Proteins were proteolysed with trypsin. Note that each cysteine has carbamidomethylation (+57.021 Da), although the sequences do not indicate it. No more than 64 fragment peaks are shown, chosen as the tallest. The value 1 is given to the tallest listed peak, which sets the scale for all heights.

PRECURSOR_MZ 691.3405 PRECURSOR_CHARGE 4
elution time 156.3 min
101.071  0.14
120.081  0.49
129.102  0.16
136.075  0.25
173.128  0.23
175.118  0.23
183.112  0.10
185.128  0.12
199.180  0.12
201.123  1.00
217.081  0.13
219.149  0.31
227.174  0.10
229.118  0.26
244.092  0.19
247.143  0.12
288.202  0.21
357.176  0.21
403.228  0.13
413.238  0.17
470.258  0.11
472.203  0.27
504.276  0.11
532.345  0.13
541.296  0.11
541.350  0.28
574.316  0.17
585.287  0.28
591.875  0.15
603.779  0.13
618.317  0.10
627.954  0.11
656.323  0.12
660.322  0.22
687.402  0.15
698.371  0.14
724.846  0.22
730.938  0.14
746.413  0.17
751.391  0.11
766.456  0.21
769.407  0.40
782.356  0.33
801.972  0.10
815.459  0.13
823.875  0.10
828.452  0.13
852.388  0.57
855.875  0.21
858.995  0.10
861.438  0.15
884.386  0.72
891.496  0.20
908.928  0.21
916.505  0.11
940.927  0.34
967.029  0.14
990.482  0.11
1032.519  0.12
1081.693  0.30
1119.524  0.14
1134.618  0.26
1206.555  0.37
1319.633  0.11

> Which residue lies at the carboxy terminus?
Arginine, i.e. R.

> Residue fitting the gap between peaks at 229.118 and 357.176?
With a residue mass of 128.059, glutamine (Q) matches the gap of 128.058.

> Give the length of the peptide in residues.
The peptide has 24 residues.

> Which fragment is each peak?
175.118 y1 +R; 403.228 y3 +VE; 504.276 y4 +T; 618.317 y5 +N; 746.413 y6 +K; 861.438 y7 +D; 990.482 y8 +E; 1119.524 y9 +E; 1206.555 y10 +S; 603.779 y10^2; 1319.633 y11 +L; 660.322 y11^2; 724.846 y12^2 +E; 782.356 y13^2 +D; 855.875 y14^2 +M(+15.99); 884.386 y15^2 +G; 940.927 y16^2 +L; 229.118 b2 +DL; 357.176 b3 +Q; 472.203 b4 +D; 585.287 b5 +I; 698.371 b6 +I; 769.407 b7 +A; 823.875 y14-CH4SO^2; 852.388 y15-CH4SO^2; 908.928 y16-CH4SO^2; 751.391 b7-H2O; 201.123 a2; 185.128 int. IA; 199.180 int. II-CO; 217.081 int. SE; 227.174 int. II; 244.092 int. QD; 413.238 int. DIIA; 470.258 int. LQDI; 101.071 Q immonium

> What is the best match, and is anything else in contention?
- DLQDIIAILGM(+15.99)DELSEEDKNTVER (99%)

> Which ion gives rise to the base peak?
The annotation at m/z 201.123 is a2, which stands for the first 2 residues (DL), charge 1+, minus CO.

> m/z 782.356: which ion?
Peak at m/z 782.356, assigned y13^2: the last 13 residues (DELSEEDKNTVER), charge 2+.

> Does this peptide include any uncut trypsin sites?
1: after K19.